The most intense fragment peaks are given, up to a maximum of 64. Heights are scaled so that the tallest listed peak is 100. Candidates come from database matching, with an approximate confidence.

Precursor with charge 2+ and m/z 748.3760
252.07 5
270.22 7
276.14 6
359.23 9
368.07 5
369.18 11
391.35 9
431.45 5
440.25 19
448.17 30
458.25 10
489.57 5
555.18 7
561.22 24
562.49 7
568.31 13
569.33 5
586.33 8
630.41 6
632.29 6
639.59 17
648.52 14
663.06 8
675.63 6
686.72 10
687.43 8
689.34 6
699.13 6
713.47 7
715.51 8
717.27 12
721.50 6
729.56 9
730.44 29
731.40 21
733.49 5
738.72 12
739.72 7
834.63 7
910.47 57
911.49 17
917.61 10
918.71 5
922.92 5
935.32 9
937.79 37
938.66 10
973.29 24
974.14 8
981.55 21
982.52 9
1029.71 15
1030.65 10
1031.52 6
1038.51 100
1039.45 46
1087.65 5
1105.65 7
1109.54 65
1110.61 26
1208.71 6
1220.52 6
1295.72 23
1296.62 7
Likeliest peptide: VTSVAGAYWLGDEK
Conf.: almost certain
Modified residues: none
Intensity explained: 63%
Bonds covered: 10 of 13
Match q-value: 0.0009
Precursor neutral mass: 1494.737 Da
Peaks accounted for:
276.14 y2
391.35 y3
448.17 y4
561.22 y5
910.47 y7
981.55 y8
1038.51 y9
1109.54 y10
1208.71 y11
1295.72 y12
648.52 y12^2
458.25 b5
586.33 b7
1105.65 b11
1220.52 b12
730.44 y6-17
270.22 b3-18
369.18 b4-18
440.25 b5-18
568.31 b7-18
1087.65 b11-18
359.23 a4
721.50 a8
911.49 y7 M+1
982.52 y8 M+1
1039.45 y9 M+1
1110.61 y10 M+1
1296.62 y12 M+1

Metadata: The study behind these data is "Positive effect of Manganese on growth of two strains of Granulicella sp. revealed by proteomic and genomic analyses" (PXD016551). The sample material stems from Granulicella sp. Experimental condition: strain: WH15; genome: CP042596; material: cells (cytosolic protein extract); time: day 4 of growth; medium: PSYL5 medium. The peptides come from proteins digested with trypsin. Fragmentation was carried out by CID, with LTQ Orbitrap Velos as the instrument. Expect fragment mass errors of up to 0.5 m/z.